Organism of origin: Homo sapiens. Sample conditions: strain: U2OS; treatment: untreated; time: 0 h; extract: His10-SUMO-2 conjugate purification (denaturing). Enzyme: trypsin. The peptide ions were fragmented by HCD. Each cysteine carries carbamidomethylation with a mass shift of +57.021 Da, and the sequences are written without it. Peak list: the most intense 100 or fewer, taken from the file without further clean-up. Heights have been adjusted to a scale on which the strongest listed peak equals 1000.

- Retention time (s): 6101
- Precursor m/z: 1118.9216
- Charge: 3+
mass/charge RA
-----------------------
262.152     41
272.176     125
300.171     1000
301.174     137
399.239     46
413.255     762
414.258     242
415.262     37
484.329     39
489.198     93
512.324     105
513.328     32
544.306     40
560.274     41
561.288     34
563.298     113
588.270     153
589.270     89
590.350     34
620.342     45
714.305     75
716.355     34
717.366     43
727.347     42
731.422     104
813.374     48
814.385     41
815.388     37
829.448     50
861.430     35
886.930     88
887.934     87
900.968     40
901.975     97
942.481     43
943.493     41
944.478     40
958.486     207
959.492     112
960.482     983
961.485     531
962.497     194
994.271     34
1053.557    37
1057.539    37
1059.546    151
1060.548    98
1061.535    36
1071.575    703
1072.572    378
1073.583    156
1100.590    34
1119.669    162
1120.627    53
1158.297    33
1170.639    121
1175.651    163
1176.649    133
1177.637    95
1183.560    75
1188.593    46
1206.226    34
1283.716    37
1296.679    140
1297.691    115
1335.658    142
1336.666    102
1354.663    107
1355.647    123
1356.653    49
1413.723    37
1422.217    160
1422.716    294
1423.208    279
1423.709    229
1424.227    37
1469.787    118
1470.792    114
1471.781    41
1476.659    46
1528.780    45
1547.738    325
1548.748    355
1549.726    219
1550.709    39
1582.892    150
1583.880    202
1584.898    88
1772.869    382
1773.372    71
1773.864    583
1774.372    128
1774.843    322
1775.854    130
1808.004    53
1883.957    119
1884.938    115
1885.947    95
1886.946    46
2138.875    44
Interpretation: IWLVPIDFDKLEIPQPDFEVPGADCLLSK
Chance of being right: 0.90
Share of listed intensity explained: 58%; Bond coverage: 11 of 28; Protein: BEN domain-containing protein 3 (BEND3, Q5T5X7); Order taken from the database: I1-W2, P5-E12, P14-Q15, P16-D17, P21-D24, C25-K29
Peak annotations:
a2 272.176
b2 300.171
b2 M+1 301.174
int WLV 399.239
b3 413.255
b3 M+1 414.258
b3 M+2 415.262
a4 484.329
int PDFE 489.198
b4 512.324
b4 M+1 513.328
int PIDFD 588.270
int PIDFD M+1 589.270
y5 620.342
int PQPDFE 714.305
y6-H2O 717.366
y16 2+ 886.930
y9-H2O 942.481
y9 960.482
y9 M+1 961.485
y9 M+2 962.497
y10 1059.546
y10 M+1 1060.548
y11 1188.593
y12 1335.658
y12 M+1 1336.666
y25 2+ 1422.217
y25 2+ M+1 1422.716
y25 2+ M+2 1423.208
y25 2+ M+3 1423.709
b12 1469.787
b12 M+1 1470.792
y14 1547.738
y14 M+1 1548.748
b13 1582.892
y16 1772.869
y16 M+1 1773.864
b15 1808.004